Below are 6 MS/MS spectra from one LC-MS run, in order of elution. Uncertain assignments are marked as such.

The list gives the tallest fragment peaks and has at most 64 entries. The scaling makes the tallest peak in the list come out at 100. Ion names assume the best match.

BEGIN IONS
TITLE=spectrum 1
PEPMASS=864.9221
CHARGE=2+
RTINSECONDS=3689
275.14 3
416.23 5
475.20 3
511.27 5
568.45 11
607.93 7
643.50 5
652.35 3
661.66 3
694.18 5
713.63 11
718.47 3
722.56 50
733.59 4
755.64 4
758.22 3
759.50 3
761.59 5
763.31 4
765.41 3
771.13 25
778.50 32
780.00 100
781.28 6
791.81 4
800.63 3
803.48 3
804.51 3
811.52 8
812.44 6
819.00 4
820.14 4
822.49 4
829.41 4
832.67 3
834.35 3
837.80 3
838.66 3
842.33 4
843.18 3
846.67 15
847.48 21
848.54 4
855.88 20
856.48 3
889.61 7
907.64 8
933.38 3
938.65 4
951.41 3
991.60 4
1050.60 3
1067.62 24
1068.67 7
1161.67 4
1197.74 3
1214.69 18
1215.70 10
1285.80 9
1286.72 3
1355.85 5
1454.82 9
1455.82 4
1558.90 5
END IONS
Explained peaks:
* 568.45 = y5
* 778.50 = y7
* 907.64 = y8
* 1067.62 = y9
* 1214.69 = y10
* 607.93 = y10++
* 1285.80 = y11
* 643.50 = y11++
* 722.56 = y13++
* 1558.90 = y14
* 780.00 = y14++
* 822.49 = b8
* 951.41 = b9
* 1161.67 = b11
* 1355.85 = b13
* 1454.82 = b14
* 761.59 = y7-NH3
* 889.61 = y8-H2O
* 1050.60 = y9-NH3
* 1197.74 = y10-NH3
* 713.63 = y13-H2O++
* 771.13 = y14-H2O++
* 855.88 = precursor-H2O++
* 1068.67 = y9 isotope
* 1215.70 = y10 isotope
* 1286.72 = y11 isotope
* 1455.82 = b14 isotope
First choice: AVN(deam)GTAFC(cam)EPIGHVQK
Estimated confidence: 0.95
Competing matches: none in contention
Order not fixed by the main ion series: A1-V2, G4-T5, P10-I11, G12-H13, Q15-K16

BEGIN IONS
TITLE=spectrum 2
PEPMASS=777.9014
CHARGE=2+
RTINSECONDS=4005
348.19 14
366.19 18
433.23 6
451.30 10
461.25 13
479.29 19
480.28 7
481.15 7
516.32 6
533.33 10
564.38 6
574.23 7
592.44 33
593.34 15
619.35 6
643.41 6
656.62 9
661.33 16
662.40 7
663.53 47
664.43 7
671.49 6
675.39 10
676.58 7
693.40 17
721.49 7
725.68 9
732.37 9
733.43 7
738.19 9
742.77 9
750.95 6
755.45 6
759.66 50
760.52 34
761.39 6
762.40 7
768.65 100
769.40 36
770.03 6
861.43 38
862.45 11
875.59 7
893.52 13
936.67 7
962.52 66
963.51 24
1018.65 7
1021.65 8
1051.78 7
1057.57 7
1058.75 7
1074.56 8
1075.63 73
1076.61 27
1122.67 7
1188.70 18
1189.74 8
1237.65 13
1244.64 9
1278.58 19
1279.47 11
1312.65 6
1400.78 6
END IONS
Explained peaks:
* 533.33 = y4
* 661.33 = y5
* 861.43 = y7
* 962.52 = y8
* 1075.63 = y9
* 1188.70 = y10
* 663.53 = y11++
* 366.19 = b3
* 479.29 = b4
* 592.44 = b5
* 693.40 = b6
* 893.52 = b8
* 1021.65 = b9
* 516.32 = y4-NH3
* 643.41 = y5-H2O
* 1057.57 = y9-H2O
* 348.19 = b3-H2O
* 461.25 = b4-H2O
* 574.23 = b5-H2O
* 675.39 = b6-H2O
* 762.40 = b7-H2O
* 875.59 = b8-H2O
* 451.30 = a4
* 564.38 = a5
* 1122.67 = a10
* 768.65 = precursor-H2O++
* 480.28 = b4 isotope
* 593.34 = b5 isotope
* 662.40 = y5 isotope
* 862.45 = y7 isotope
* 963.51 = y8 isotope
* 1076.61 = y9 isotope
* 1189.74 = y10 isotope
First choice: LDHILTSLQENDR with an M+1 precursor
Estimated confidence: 0.99
Competing matches: none in contention
Order not fixed by the main ion series: L1-D2, S7-L8, E10-R13

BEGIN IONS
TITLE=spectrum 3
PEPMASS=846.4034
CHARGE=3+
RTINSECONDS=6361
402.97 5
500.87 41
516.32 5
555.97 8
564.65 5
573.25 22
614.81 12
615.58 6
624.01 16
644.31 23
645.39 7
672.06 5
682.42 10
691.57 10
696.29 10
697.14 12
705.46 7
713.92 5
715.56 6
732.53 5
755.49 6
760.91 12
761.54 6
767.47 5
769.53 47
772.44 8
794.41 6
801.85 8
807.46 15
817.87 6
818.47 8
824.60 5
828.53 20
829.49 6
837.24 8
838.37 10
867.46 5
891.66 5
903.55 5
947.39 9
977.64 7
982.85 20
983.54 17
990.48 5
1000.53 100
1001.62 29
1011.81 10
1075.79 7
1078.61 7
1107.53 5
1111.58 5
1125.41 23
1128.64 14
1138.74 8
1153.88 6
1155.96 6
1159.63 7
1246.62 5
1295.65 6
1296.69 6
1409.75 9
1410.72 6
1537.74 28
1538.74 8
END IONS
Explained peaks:
* 516.32 = y5
* 573.25 = y6
* 644.31 = y7
* 772.44 = y8
* 903.55 = y9
* 1000.53 = y10
* 500.87 = y10++
* 1128.64 = y11
* 1138.74 = y20++
* 1159.63 = b10
* 1246.62 = b11
* 624.01 = b11++
* 1409.75 = b12
* 705.46 = b12++
* 1537.74 = b13
* 769.53 = b13++
* 817.87 = b14++
* 947.39 = b16++
* 982.85 = b17++
* 1011.81 = b18++
* 1075.79 = b19++
* 1125.41 = b20++
* 1153.88 = b21++
* 755.49 = y8-NH3
* 1111.58 = y11-NH3
* 614.81 = b11-H2O++
* 696.29 = b12-H2O++
* 645.39 = y7 isotope
* 1001.62 = y10 isotope
* 1410.72 = b12 isotope
* 1538.74 = b13 isotope
First choice: GFGILNH(cam)TFDSYQPMQAGQVGGR
Estimated confidence: 0.25
Competing matches: (cam)-GFGILNHTFDSYQPMQAGQVGGR (0.20); GFGILNHTFD(cam)SYQPMQAGQVGGR (0.05)

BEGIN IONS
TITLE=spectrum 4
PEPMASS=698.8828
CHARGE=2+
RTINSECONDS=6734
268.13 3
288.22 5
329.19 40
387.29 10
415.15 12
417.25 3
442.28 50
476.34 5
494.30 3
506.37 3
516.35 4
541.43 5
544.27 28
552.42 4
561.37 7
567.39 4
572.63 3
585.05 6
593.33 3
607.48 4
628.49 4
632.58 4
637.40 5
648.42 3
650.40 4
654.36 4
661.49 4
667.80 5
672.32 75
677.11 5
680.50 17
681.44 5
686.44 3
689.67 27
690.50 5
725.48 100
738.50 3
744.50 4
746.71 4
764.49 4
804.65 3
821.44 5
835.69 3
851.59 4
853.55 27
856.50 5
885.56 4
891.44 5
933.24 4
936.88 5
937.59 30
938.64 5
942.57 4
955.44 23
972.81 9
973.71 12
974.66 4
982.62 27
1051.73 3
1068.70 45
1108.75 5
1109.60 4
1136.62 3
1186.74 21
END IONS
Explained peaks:
* 329.19 = y3
* 442.28 = y4
* 541.43 = y5
* 628.49 = y6
* 725.48 = y7
* 853.55 = y8
* 982.62 = y9
* 1186.74 = y11
* 268.13 = b3
* 415.15 = b4
* 544.27 = b5
* 672.32 = b6
* 856.50 = b8
* 955.44 = b9
* 1068.70 = b10
* 654.36 = b6-H2O
* 937.59 = b9-H2O
* 387.29 = a4
* 516.35 = a5
* 689.67 = precursor-H2O++
* 938.64 = b9-H2O isotope
First choice: (+26)-LAGFEQPSVLPGR
Estimated confidence: 0.90
Competing matches: none in contention
Order not fixed by the main ion series: L1-A2, P11-R13

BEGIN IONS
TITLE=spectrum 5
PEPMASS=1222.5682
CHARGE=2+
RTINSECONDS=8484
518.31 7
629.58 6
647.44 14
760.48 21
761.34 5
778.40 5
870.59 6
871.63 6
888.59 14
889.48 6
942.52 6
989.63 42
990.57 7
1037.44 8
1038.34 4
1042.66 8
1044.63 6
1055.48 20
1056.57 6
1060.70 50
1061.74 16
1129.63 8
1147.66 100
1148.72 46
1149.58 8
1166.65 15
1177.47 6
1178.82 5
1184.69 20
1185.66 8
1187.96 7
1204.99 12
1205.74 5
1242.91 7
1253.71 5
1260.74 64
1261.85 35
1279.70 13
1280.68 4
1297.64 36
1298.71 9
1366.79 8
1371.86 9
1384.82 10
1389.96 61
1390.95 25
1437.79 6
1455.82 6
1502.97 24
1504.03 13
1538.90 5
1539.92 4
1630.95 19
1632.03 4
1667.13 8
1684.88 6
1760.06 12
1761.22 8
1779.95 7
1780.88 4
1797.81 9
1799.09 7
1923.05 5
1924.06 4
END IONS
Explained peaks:
* 518.31 = y4
* 647.44 = y5
* 760.48 = y6
* 888.59 = y7
* 989.63 = y8
* 1060.70 = y9
* 1147.66 = y10
* 1260.74 = y11
* 1389.96 = y12
* 1502.97 = y13
* 1630.95 = y14
* 1760.06 = y15
* 1923.05 = y16
* 942.52 = b8
* 1055.48 = b9
* 1184.69 = b10
* 1297.64 = b11
* 1384.82 = b12
* 1455.82 = b13
* 1684.88 = b15
* 1797.81 = b16
* 870.59 = y7-H2O
* 1042.66 = y9-H2O
* 1129.63 = y10-H2O
* 1242.91 = y11-H2O
* 1371.86 = y12-H2O
* 1037.44 = b9-H2O
* 1166.65 = b10-H2O
* 1279.70 = b11-H2O
* 1366.79 = b12-H2O
* 1437.79 = b13-H2O
* 1538.90 = b14-H2O
* 1779.95 = b16-H2O
* 761.34 = y6 isotope
* 889.48 = y7 isotope
* 990.57 = y8 isotope
* 1038.34 = b9-H2O isotope
* 1056.57 = b9 isotope
* 1061.74 = y9 isotope
* 1148.72 = y10 isotope
* 1185.66 = b10 isotope
* 1261.85 = y11 isotope
* 1298.71 = b11 isotope
* 1390.95 = y12 isotope
* 1504.03 = y13 isotope
* 1539.92 = b14-H2O isotope
* 1632.03 = y14 isotope
* 1761.22 = y15 isotope
* 1924.06 = y16 isotope
First choice: MDTSSYEQLELSATQIEEELK
Estimated confidence: 0.99
Competing matches: none in contention
Order not fixed by the main ion series: M1-S5, E18-K21

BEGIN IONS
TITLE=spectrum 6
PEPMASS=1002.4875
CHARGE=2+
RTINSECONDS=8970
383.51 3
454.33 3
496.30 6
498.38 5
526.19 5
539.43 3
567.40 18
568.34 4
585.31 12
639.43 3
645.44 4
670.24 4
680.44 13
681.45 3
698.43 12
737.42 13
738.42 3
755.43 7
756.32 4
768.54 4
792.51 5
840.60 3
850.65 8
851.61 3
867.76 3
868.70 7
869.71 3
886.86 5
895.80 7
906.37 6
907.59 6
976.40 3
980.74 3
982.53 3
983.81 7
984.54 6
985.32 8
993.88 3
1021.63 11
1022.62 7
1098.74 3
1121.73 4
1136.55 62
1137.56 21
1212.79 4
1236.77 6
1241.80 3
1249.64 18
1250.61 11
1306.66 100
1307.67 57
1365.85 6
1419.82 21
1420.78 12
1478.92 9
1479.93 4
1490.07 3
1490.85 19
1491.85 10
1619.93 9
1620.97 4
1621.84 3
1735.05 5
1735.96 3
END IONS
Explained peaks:
* 383.51 = y4
* 498.38 = y5
* 645.44 = y6
* 792.51 = y7
* 906.37 = y8
* 1021.63 = y9
* 1136.55 = y10
* 1249.64 = y11
* 1306.66 = y12
* 1419.82 = y13
* 1490.85 = y14
* 1619.93 = y15
* 585.31 = b6
* 698.43 = b7
* 755.43 = b8
* 868.70 = b9
* 983.81 = b10
* 1098.74 = b11
* 1212.79 = b12
* 1735.05 = b16
* 496.30 = b5-H2O
* 567.40 = b6-H2O
* 680.44 = b7-H2O
* 737.42 = b8-H2O
* 850.65 = b9-H2O
* 840.60 = a9
* 1478.92 = a14
* 568.34 = b6-H2O isotope
* 681.45 = b7-H2O isotope
* 738.42 = b8-H2O isotope
* 756.32 = b8 isotope
* 851.61 = b9-H2O isotope
* 869.71 = b9 isotope
* 1022.62 = y9 isotope
* 1137.56 = y10 isotope
* 1250.61 = y11 isotope
* 1307.67 = y12 isotope
* 1420.78 = y13 isotope
* 1491.85 = y14 isotope
* 1620.97 = y15 isotope
* 1735.96 = b16 isotope
First choice: TLGIEAIGIDDNFFDLGGH
Estimated confidence: 0.99
Competing matches: none in contention
Order not fixed by the main ion series: T1-I4, G17-H19

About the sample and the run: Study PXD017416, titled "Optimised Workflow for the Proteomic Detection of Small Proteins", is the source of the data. Material from Bacillus subtilis subsp. subtilis str. 168 was analysed. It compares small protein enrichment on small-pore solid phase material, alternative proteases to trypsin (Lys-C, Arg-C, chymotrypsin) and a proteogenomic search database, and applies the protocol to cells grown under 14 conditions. Experimental condition: strain: 168 trp+; material: cells; extract: trypsin digest; method: LTQ Orbitrap Elite, CID. Protease: trypsin. Fragmentation method: CID. Fragment masses are of low resolution, good to about 0.5 m/z.